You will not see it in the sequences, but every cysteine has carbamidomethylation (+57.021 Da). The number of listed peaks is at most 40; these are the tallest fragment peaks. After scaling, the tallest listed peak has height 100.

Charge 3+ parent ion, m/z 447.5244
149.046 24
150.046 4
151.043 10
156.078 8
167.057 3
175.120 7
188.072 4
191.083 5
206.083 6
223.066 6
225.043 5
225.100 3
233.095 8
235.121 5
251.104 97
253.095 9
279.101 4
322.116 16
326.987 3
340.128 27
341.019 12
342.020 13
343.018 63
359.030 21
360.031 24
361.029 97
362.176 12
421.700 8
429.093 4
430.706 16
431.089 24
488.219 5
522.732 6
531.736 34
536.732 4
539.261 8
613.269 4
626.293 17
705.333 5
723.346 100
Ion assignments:
175.120 → y1+
225.100 → internal DH-CO
235.121 → internal HP
251.104 → a2+
253.095 → internal DH
279.101 → b2+
322.116 → internal SDH-H2O
340.128 → internal SDH
362.176 → y7++
421.700 → y8-H2O++
430.706 → y8++
488.219 → y9++
522.732 → y10-H2O++
531.736 → y10++
539.261 → y5+
613.269 → y11++
626.293 → y6+
705.333 → y7-H2O+
723.346 → y7+
Sequence: DYSDHPSGGSYR
Assignment confidence: 99%
Molecular formula: C56H77N17O22
Monoisotopic mass: 1339.5429 Da
Bond coverage: 8 of 11
Neutral mass: 1339.551 Da

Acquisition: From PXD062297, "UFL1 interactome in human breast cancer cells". Derived from Homo sapiens. The proteins had been digested by trypsin. Tandem mass spectra were obtained on Q Exactive by means of HCD fragmentation.